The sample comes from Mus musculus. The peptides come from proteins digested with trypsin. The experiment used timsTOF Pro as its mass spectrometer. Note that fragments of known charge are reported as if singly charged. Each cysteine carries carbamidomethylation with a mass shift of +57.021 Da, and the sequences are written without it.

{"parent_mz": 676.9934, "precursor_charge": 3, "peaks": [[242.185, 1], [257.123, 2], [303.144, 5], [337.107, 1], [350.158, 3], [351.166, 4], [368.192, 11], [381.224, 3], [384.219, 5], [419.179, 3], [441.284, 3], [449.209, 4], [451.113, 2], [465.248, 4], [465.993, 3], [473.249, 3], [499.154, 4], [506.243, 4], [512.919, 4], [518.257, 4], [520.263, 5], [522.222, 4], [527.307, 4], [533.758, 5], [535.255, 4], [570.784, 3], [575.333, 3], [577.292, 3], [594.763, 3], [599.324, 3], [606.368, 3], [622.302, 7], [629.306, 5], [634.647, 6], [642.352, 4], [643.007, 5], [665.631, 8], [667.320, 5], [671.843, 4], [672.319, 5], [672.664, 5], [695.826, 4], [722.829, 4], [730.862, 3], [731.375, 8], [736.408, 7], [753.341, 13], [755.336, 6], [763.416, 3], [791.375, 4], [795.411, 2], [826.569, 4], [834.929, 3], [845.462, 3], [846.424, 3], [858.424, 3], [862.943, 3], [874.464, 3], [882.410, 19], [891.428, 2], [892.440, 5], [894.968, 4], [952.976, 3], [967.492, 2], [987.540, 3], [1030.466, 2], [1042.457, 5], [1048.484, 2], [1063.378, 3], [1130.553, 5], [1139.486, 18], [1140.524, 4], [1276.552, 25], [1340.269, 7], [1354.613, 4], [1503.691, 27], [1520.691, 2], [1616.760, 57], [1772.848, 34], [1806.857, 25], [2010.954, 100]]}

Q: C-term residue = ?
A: The residue is arginine (R).

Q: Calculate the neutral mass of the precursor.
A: 2027.958 Da, i.e. (m/z − 1.00728) × 3.

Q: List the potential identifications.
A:
#1 QQGVLNLHPCPYSSLCR, probability 0.99

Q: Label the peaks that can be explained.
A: y4 = 535.255 | y5 = 622.302 | y7 = 882.410 | y8 = 1042.457 | y9 = 1139.486 | y10 = 1276.552 | y12 = 1503.691 | y13 = 1616.760 | y14++ = 858.424 | y15 = 1772.848 | b2 = 257.123 | b9 = 987.540 | b14++ = 791.375 | y5-NH3++ = 303.144 | b7-NH3 = 736.408 | b10-NH3 = 1130.553 | b12-NH3++ = 695.826